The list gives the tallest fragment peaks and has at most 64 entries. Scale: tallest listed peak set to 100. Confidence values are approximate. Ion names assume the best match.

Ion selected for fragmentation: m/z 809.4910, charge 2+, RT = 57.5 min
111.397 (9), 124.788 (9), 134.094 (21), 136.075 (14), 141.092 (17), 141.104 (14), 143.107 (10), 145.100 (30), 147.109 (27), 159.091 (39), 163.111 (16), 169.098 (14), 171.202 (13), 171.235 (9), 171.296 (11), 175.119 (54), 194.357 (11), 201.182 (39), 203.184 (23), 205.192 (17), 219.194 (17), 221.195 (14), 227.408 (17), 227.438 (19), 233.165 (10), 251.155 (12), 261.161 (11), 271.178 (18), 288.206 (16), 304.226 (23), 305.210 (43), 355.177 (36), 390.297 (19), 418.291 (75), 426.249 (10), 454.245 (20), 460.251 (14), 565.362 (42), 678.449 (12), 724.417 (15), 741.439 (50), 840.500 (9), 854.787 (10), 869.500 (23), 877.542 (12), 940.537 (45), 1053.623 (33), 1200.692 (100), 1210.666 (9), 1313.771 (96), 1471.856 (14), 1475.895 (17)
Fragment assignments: internal PA-CO at 141.104, Imm-W at 159.091, internal PA at 169.098, y1 at 175.119, internal FI-CO at 233.165, internal FI at 261.161, y2-NH3 at 271.178, y2 at 288.206, internal PAW at 355.177, a1 at 390.297, b1 at 418.291, internal PAWV at 454.245, b2 at 565.362, b3 at 678.449, y6-NH3 at 724.417, y6 at 741.439, y7 at 869.500, b5 at 877.542, y8 at 940.537, y9 at 1053.623, y10 at 1200.692, b9-NH3 at 1313.771
Peptide call: [+304.2054]-IFIAQPAWVLR
Match probability: 99%
Chemical formula: C72[13C]7H124N19[15N]O16; Theoretical neutral mass: 1616.9709 Da; Precursor mass error: -2.2 ppm; Bond coverage: 7 of 10; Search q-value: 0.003; Residues the ladder does not order: P6-V9

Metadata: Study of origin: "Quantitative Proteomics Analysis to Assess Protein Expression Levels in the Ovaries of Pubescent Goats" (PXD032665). organism=Capra hircus. Experimental condition: strain: Anhui white goat; material: ovary; itraq mix: prepubertal and pubertal ovaries. Protease for the digest: trypsin. Recorded on Q Exactive HF.